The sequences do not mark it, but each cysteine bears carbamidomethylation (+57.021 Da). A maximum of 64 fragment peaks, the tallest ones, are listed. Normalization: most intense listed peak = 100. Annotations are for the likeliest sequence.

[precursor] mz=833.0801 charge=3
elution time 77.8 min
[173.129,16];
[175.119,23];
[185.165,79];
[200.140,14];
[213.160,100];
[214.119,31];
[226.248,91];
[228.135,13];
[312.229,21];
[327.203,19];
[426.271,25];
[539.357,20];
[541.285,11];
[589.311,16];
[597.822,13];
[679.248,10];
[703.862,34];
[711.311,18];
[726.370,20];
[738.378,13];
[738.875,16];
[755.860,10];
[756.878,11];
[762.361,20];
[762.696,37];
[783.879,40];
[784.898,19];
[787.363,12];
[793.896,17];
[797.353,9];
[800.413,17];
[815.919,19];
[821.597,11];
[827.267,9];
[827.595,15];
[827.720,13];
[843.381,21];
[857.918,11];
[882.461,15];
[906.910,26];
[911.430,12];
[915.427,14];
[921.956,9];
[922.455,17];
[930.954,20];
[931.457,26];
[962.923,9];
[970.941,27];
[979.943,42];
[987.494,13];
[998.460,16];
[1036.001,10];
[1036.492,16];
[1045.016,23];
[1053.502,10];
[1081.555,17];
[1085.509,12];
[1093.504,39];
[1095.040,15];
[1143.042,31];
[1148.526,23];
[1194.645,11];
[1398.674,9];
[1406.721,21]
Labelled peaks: 589.311: y5, 726.370: y6 +H, 882.461: y8 +GV, 1081.555: y10 +AQ, 541.285: y10²⁺, 1194.645: y11 +I, 597.822: y11²⁺, 1406.721: y13 +PD, 703.862: y13²⁺, 787.363: y14²⁺ +S(ph), 915.427: y16²⁺ +QQ, 979.943: y17²⁺ +E, 1036.492: y18²⁺ +I, 1093.504: y19²⁺ +N, 1143.042: y20²⁺ +V, 762.361: y20³⁺, 213.160: b2 +VL, 312.229: b3 +V, 426.271: b4 +N, 539.357: b5 +I, 738.378: y14-H3PO4²⁺, 906.910: y16-NH3²⁺, 930.954: y17-H3PO4²⁺, 970.941: y17-H2O²⁺, 987.494: y18-H3PO4²⁺, 1398.674: b12-H2O, 185.165: a2, 200.140: internal NI-CO, 214.119: internal VN, 228.135: internal NI, 327.203: internal LVN, 738.875: y14-H3PO4²⁺+i, 762.696: y20³⁺+i, 931.457: y17-H3PO4²⁺+i
Candidates:
1. VLVNIEQQS(ph)PDIAQGVHGHFTK [high]
Modified residues: phosphorylation on S9 | Monoisotopic mass: 2496.2162 Da | Mass error: +0.9 ppm | Intensity explained: 61% | Observed mass: 2496.218 Da

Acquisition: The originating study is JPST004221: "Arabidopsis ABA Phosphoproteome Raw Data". Species sampled: Arabidopsis thaliana. Conditions of this sample: strain: Col-0; genotype: wild type; material: shoot; treatment: abscisic acid (ABA); dose: 50 µM; time: 90 min; extract: phosphopeptide enrichment (HAMMOC). Digest: trypsin. Recorded with HCD fragmentation (instrument: Q Exactive).